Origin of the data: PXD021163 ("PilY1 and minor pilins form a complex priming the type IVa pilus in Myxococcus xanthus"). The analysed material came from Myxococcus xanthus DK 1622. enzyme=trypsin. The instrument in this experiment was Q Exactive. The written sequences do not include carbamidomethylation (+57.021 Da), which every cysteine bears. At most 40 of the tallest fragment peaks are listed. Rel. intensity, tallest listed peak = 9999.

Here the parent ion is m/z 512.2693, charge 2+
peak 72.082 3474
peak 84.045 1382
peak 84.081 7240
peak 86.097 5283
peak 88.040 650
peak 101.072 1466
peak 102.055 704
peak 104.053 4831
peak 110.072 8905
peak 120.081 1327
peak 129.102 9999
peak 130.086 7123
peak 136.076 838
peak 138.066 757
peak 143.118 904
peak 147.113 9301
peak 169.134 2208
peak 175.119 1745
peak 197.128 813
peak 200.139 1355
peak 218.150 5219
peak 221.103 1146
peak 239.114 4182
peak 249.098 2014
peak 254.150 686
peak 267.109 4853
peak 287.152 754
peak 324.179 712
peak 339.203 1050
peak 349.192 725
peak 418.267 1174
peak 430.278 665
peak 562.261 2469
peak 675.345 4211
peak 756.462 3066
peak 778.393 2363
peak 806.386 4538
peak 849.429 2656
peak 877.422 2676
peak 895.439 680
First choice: FREELMAK - 0.99
Chemical formula: C45H74N12O13S; Matched intensity: 64%; Protein match: ATP synthase subunit b (atpF, Q1DF98); Protein positions: 99-106; Taxon: Myxococcus xanthus
Annotated peaks:
peak 72.082 3474 "n/a"
peak 84.045 1382 "immonium E-18"
peak 84.081 7240 "immonium K-17"
peak 86.097 5283 "immonium L/I"
peak 88.040 650 "n/a"
peak 101.072 1466 "n/a"
peak 102.055 704 "immonium E"
peak 104.053 4831 "immonium M"
peak 110.072 8905 "n/a"
peak 120.081 1327 "immonium F"
peak 129.102 9999 "y1-18"
peak 130.086 7123 "y1-17"
peak 136.076 838 "n/a"
peak 138.066 757 "n/a"
peak 143.118 904 "n/a"
peak 147.113 9301 "y1"
peak 169.134 2208 "n/a"
peak 175.119 1745 "n/a"
peak 197.128 813 "n/a"
peak 200.139 1355 "y2-18"
peak 218.150 5219 "y2"
peak 221.103 1146 "n/a"
peak 239.114 4182 "n/a"
peak 249.098 2014 "n/a"
peak 254.150 686 "n/a"
peak 267.109 4853 "n/a"
peak 287.152 754 "b2-17"
peak 324.179 712 "n/a"
peak 339.203 1050 "n/a"
peak 349.192 725 "y3"
peak 418.267 1174 "n/a"
peak 430.278 665 "n/a"
peak 562.261 2469 "b4"
peak 675.345 4211 "b5"
peak 756.462 3066 "n/a"
peak 778.393 2363 "a6"
peak 806.386 4538 "b6"
peak 849.429 2656 "a7"
peak 877.422 2676 "b7"
peak 895.439 680 "n/a"